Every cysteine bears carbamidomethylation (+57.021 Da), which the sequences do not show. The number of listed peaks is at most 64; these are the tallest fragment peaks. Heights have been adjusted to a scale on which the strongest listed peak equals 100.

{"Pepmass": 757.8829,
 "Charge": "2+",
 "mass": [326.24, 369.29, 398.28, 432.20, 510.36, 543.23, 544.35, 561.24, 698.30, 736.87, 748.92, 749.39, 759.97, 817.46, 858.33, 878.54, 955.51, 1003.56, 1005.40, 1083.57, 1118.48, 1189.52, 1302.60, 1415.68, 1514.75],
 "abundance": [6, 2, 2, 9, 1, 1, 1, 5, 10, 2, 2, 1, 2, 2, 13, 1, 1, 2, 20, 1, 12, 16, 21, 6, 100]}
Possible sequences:
1. VLLALFCHEPCR (99%)
Modified residues: only the fixed ones
Molecular formula: C67H107N19O17S2
Mass error: -1.4 ppm
Bond coverage: 9 of 11
Precursor neutral mass: 1513.751 Da
Order not fixed by the main ion series: P10-R12
Matched peaks:
b3+	326.24
y3+	432.20
b5+	510.36
y4-H2O+	543.23
y4+	561.24
y5+	698.30
b7+	817.46
y6+	858.33
y7+	1005.40
b9+	1083.57
y8+	1118.48
y9+	1189.52
y10+	1302.60
y11+	1415.68
parent+	1514.75

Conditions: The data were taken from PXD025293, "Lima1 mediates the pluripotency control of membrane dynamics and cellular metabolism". Biological source: Mus musculus. The digesting enzyme was trypsin. The instrument used was timsTOF Pro. The software merged each recognised isotope cluster into one peak at charge 1.